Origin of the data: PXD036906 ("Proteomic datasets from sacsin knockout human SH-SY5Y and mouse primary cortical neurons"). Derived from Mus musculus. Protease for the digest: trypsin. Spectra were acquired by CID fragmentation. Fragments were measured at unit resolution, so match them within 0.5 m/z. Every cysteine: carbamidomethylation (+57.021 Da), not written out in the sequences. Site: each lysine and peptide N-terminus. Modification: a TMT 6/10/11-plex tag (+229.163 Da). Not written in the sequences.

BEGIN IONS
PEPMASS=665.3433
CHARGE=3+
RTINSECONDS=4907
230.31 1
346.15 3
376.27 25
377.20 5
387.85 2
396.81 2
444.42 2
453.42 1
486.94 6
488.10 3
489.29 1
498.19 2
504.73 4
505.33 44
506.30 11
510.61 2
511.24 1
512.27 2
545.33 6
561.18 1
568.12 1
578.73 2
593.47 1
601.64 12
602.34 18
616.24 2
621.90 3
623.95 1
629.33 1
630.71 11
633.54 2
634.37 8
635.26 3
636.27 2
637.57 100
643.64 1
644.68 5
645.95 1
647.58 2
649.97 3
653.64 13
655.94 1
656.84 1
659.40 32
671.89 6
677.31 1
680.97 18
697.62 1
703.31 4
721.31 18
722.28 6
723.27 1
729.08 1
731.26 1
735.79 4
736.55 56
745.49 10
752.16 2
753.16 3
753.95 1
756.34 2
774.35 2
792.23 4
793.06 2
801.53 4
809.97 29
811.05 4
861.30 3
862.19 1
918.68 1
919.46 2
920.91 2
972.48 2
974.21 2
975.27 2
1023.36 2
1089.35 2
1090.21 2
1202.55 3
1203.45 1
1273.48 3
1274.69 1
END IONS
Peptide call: AMENGEIDLASEEK
Match probability: 0.99
PTMs: only the fixed ones
Calculated monoisotopic mass: 1993.0080 Da
Intensity explained: 73%
Bond coverage: 7 of 13
Protein: Oxysterol-binding protein-related protein 1 (Osbpl1a, Q91XL9)
Organism: Mus musculus
Neutral mass: 1993.008 Da
Fragment matches: y1+ at 376.27; y1+ M+1 at 377.20; y2+ at 505.33; y2+ M+1 at 506.30; b8++ at 545.33; b9++ at 601.64; y3+ at 634.37; y3+ M+1 at 635.26; b10++ at 637.57; parent-H2O+++ at 659.40; b11-H2O++ at 671.89; b11++ at 680.97; y4-H2O+ at 703.31; y4+ at 721.31; y4+ M+1 at 722.28; b12-H2O++ at 736.55; b12++ at 745.49; y5-H2O+ at 774.35; b13++ at 809.97; b6+ at 861.30; b6+ M+1 at 862.19; b8+ at 1089.35; b9+ at 1202.55; b9+ M+1 at 1203.45; b10+ at 1273.48